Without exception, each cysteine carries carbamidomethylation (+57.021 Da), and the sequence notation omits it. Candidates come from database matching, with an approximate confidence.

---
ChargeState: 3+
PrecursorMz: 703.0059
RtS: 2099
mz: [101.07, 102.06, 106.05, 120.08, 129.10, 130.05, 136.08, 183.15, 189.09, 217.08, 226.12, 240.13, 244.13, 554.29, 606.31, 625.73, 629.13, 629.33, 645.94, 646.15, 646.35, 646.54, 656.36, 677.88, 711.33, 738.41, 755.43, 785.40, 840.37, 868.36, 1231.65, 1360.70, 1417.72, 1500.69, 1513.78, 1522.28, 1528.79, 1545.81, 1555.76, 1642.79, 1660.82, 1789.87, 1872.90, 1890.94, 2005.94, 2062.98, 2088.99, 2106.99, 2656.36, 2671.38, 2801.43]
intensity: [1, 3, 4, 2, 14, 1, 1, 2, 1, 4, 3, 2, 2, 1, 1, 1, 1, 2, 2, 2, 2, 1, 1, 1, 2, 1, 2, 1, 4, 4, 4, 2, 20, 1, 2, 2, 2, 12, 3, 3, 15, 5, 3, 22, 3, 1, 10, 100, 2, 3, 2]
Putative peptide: TDTEDKGEFLSEGGGVRGPR
Confidence in the match: fairly high, 90%
Mods: none; Calculated monoisotopic mass: 2105.9978 Da; Backbone bonds with an ion: 9 of 19; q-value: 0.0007; From protein: Fibrinogen alpha chain (Fga, E9PV24); Residues: 20-39; Taxon: Mus musculus; Residues the ladder does not order: F9-E12, G13-R20
Peaks accounted for: y8 = 755.43 | y12 = 1231.65 | y13 = 1360.70 | y14 = 1417.72 | y15 = 1545.81 | y16 = 1660.82 | y17 = 1789.87 | y18 = 1890.94 | y19 = 2005.94 | b2 = 217.08 | y8-NH3 = 738.41 | y15-NH3 = 1528.79 | y18-H2O = 1872.90 | a2 = 189.09 | prec = 2106.99 | immonium E = 102.06 | immonium F = 120.08

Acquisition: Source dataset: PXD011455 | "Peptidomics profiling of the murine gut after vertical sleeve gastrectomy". Organism: Mus musculus. Recorded for this sample: extract: 80% acetonitrile supernatant, HLB solid phase extraction, reduced and alkylated peptides. Proteolytic digestion was not part of the sample preparation. The instrument used was Q Exactive.